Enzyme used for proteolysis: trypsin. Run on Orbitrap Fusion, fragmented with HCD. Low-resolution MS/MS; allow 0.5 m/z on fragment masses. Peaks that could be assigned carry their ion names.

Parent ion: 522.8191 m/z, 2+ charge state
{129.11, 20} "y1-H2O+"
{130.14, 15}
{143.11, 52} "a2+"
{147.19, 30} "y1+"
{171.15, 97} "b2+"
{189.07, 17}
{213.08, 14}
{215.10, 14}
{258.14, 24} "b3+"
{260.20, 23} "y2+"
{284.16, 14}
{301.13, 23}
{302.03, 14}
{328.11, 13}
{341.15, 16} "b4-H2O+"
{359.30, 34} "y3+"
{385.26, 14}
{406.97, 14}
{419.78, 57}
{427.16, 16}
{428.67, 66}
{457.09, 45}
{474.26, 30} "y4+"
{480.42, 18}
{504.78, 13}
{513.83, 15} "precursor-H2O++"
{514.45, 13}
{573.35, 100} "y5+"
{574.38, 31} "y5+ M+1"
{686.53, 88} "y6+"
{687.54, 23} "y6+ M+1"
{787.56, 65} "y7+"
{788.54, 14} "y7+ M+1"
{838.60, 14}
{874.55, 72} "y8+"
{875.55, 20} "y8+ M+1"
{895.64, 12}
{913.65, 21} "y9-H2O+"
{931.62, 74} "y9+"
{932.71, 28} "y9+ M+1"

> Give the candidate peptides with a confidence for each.
  LGSTLVDVLK	high, 99%

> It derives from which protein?
Succinate--CoA ligase [ADP-forming] subunit alpha (sucD, A0AAX3WME1), residues 284 to 293.

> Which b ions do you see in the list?
b2 and b3.